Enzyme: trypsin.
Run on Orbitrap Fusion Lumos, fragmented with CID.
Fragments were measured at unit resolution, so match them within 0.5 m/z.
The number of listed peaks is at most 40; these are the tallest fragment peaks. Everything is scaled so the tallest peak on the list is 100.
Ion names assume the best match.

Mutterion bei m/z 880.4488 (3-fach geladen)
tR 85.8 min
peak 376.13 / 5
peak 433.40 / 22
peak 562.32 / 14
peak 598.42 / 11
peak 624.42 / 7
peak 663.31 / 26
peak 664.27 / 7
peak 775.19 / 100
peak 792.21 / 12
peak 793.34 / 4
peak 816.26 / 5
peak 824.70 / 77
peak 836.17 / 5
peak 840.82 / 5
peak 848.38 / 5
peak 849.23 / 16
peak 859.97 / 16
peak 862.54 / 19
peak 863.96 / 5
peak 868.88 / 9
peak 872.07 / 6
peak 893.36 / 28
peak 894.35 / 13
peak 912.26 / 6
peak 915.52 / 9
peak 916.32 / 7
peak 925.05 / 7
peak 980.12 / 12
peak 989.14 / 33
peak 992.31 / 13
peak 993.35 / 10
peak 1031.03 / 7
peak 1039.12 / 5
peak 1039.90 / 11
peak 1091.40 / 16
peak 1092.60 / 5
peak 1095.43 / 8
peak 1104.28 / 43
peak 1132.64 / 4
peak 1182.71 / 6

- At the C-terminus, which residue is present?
  That is lysine (K).

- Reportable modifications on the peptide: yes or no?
  Yes, list a TMT 6/10/11-plex tag on the N-terminus and a TMT 6/10/11-plex tag on K19.

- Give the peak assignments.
  376.13: y1
433.40: y2
562.32: y3
663.31: y4
792.21: y5
893.36: y6
992.31: y7
1091.40: y8
598.42: b3
624.42: b9 2+
775.19: b11 2+
824.70: b12 2+
989.14: b15 2+
1039.90: b16 2+
1104.28: b17 2+
1132.64: b18 2+
915.52: b14-H2O 2+
980.12: b15-H2O 2+
664.27: y4 13C
793.34: y5 13C
894.35: y6 13C
993.35: y7 13C
1092.60: y8 13C

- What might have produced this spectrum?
  (tmt)-RPDFSETGQWDVVTETEGK(tmt)
Chance of being right: 99%

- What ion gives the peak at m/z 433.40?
  The ion y2 gives the peak at m/z 433.40; it corresponds to the last 2 residues (GK), charge 1+.

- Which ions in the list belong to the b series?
  b3, b9, b11, b12, b15, b16, b17 and b18.

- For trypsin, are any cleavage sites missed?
  No site was missed.

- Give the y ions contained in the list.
  y1, y2, y3, y4, y5, y6, y7 and y8.